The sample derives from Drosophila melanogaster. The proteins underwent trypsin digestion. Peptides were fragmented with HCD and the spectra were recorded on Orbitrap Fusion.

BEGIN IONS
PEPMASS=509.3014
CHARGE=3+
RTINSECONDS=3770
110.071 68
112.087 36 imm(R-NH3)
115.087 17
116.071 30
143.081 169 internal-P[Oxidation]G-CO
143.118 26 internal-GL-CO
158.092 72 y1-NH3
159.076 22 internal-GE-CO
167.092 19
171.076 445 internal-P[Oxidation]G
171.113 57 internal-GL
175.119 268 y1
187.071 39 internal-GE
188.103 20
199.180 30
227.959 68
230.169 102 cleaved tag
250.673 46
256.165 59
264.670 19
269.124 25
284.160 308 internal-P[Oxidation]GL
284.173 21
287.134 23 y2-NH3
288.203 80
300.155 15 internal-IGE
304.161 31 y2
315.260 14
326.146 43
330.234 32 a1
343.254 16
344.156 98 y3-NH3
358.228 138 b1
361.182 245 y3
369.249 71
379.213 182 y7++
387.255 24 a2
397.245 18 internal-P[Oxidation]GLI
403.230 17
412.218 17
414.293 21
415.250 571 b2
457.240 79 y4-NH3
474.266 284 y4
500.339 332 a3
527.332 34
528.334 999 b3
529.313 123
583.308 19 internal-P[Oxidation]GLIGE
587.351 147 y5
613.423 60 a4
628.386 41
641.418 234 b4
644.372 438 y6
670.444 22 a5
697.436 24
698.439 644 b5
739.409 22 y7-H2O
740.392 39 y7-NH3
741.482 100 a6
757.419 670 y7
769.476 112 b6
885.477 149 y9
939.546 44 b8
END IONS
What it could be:
1. [TMT6plex]-QGLIGAP[Oxidation]GLIGER (good)
PTMs: a TMT 6/10/11-plex tag on the N-terminus and oxidation on P7; Monoisotopic mass: 1524.8827 Da; Order not shown by the fragments: none